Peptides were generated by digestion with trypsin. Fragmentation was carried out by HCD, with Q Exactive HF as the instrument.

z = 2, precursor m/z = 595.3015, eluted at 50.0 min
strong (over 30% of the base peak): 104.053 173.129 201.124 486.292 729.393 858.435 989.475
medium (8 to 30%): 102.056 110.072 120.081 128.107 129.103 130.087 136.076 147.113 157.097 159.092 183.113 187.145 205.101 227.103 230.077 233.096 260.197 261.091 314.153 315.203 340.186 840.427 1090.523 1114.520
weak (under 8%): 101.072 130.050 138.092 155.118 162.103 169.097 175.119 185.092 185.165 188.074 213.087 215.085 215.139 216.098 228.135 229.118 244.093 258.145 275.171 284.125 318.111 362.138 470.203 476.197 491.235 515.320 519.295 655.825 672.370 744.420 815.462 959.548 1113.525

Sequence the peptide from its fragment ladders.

Precursor m/z = 595.3015, charge = 2+, neutral mass = 1188.588 Da.

y ladder (C-terminus first), start = water + proton (19.018):
y1 147.113: +128.095 = K
y2 260.197: +113.084 = L/I
y4 486.292: +226.095 = a gap that could be E + P
y5 672.370: +186.078 = W
y6 729.393: +57.023 = G
y7 858.435: +129.042 = E
y8 989.475: +131.040 = M
y9 1090.523: +101.048 = T
What remains between the final y ion and the whole peptide (MH+)? 99.07 = V

Reading, N- to C-terminus: VTMEGW[226.095 Da]LK (unresolved stretches are given as masses). Any L could be I.

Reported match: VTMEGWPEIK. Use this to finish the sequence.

PE weighs 226.095, for the gap of 226.095.
The peptide's calculated mass is 1188.585 Da.

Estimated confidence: firm
Peak annotations:
- y4, 486.29
- a2, 173.13
- immonium M, 104.05
- y7, 858.44
- y6, 729.39
- b2, 201.12
- y8, 989.48
- y2, 260.20
- internal PE, 227.10
- internal TM, 233.10
- y1-H2O, 129.10
- y1, 147.11
- internal TM-CO, 205.10
- y9, 1090.52
- internal ME, 261.09
- internal PEI, 340.19
- b2-H2O, 183.11
- immonium W, 159.09
- b3-H2O, 314.15
- y7-H2O, 840.43
- immonium E, 102.06
- y1-NH3, 130.09
- y5, 672.37
- internal MEG, 318.11
- internal EGWP, 470.20
- internal TME, 362.14
- internal TM-H2O, 215.09